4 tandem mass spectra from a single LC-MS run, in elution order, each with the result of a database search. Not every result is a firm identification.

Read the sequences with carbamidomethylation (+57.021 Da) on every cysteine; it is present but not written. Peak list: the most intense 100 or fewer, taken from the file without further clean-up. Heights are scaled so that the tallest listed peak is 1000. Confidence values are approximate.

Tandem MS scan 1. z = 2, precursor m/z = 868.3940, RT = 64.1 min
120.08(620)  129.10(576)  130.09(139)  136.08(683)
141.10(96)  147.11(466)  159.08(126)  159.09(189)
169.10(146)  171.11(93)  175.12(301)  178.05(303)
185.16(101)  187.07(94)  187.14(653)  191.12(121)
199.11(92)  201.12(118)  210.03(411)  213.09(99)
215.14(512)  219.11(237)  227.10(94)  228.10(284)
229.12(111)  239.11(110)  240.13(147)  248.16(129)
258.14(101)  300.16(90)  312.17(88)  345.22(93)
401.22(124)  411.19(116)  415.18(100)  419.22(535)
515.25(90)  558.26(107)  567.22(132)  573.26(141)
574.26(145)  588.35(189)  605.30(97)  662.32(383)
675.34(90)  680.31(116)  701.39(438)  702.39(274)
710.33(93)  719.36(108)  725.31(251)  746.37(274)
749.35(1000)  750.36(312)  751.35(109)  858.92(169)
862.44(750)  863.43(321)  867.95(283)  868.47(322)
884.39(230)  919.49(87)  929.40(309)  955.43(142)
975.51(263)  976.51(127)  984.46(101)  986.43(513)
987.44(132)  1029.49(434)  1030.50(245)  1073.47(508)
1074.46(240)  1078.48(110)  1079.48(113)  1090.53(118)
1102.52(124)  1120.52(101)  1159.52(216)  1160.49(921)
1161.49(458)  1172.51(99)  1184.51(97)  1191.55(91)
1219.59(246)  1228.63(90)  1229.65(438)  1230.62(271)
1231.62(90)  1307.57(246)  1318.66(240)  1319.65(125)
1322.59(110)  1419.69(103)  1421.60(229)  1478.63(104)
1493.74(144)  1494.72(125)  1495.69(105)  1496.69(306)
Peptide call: GSLGGGFSSGGFSGGSFS(fo)R - tentative; GSLGGGFSSGGFSGGS(fo)FSR - tentative; GSLGGGFSSGGFS(fo)GGSFSR - doubtful
These differ only in where the modification sits.
Fragment ions, taking the likeliest candidate: immonium F (120.08) | y1 (175.12) | b3-H2O (240.13) | b3 (258.14) | b6-H2O (411.19) | b7-H2O (558.26) | y7 (725.31) | y9 (929.40) | y10 (986.43) | y10 isotope (987.44) | y11 (1073.47) | y12 (1160.49) | y12 isotope (1161.49) | y13 (1307.57) | y15 (1421.60) | y16 (1478.63)

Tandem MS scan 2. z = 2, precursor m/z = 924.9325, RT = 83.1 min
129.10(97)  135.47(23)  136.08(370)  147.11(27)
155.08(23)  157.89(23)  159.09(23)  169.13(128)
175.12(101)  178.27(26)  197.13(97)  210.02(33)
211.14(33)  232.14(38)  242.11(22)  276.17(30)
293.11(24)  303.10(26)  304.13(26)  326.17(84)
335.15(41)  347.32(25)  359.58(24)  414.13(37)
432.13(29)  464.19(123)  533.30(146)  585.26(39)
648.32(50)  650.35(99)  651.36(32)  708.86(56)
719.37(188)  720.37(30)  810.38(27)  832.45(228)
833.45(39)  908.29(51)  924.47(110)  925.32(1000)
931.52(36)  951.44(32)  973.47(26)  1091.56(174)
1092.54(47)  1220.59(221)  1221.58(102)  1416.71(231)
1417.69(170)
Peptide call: N(deam)GDGSPVECVIADSTIGR at M+1 - fairly confident
PTMs: deamidation on N1; Bonds covered: 10 of 17
Fragment ions: PV-CO internal (169.13) | y1 (175.12) | PV internal (197.13) | y2 (232.14) | GSP internal (242.11) | PVE internal (326.17) | b5-H2O (414.13) | b5 (432.13) | y5 (533.30) | PVECV internal (585.26) | y6 (648.32) | y13^2 (708.86) | y7 (719.37) | y7 isotope (720.37) | y8 (832.45) | y8 isotope (833.45) | y9 (931.52) | y10 (1091.56) | y11 (1220.59) | y11 isotope (1221.58) | y13 (1416.71)

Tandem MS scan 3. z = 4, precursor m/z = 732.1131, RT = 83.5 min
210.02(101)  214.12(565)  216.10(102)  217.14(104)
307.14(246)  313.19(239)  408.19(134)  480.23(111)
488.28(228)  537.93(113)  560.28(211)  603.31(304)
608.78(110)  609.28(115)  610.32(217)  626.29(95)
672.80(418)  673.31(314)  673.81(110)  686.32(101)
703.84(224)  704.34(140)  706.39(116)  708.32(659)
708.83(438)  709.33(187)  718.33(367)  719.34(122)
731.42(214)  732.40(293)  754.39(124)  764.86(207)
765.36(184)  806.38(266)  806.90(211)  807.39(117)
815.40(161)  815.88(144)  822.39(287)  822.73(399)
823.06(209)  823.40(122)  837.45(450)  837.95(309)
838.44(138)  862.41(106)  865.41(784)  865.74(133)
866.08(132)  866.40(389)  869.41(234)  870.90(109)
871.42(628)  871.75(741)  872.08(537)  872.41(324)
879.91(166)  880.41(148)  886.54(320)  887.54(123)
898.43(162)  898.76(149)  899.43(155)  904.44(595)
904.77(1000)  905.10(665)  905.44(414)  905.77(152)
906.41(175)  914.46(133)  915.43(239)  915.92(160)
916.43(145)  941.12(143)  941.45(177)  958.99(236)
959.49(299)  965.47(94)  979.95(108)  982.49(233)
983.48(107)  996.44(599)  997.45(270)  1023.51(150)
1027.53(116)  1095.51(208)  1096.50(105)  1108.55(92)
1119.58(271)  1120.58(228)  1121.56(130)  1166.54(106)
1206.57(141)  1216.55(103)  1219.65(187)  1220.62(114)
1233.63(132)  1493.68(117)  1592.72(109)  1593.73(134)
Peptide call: NVVFGIRPEDIYDSAEHLDKFATCK at M+1 - confident
PTMs: only the fixed ones; Bonds covered: 11 of 24
Fragment ions: b2 (214.12) | y2 (307.14) | b3 (313.19) | y3 (408.19) | y9^2 (560.28) | y5-NH3 (609.28) | y5 (626.29) | y12^2 (703.84) | y12^2 isotope (704.34) | y6 (754.39) | y21^3 (822.39) | y21^3 isotope (822.73) | y21^3 2nd isotope (823.06) | y7 (869.41) | y22^3 (871.42) | y22^3 isotope (871.75) | y22^3 2nd isotope (872.08) | y22^3 3rd isotope (872.41) | y23^3 (904.44) | y23^3 isotope (904.77) | y23^3 2nd isotope (905.10) | y23^3 3rd isotope (905.44) | y8-NH3 (965.47) | y8 (982.49) | y9 (1119.58) | y9 isotope (1120.58)

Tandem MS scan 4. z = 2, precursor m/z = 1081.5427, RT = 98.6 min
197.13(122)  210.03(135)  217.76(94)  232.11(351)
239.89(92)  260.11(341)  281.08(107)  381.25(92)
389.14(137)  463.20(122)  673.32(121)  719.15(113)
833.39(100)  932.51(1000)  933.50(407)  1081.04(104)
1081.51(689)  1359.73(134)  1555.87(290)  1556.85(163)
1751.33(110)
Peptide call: CVEGCPVSINIPGFIEEIK at M+1 - fairly confident
PTMs: only the fixed ones; Bonds covered: 5 of 18
Fragment ions: PV internal (197.13) | a2 (232.11) | b2 (260.11) | b3 (389.14) | PGFIEE internal (673.32) | y8 (932.51) | parent^2 (1081.04) | y12 (1359.73) | y14 (1555.87)

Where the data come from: The sample: organism: human gut metagenome; material: feces; clinical group: healthy; extract: protein fraction from sequential DNA/RNA/protein extraction, in-gel tryptic digest. Proteolytic enzyme: trypsin. Instrument: Q Exactive HF.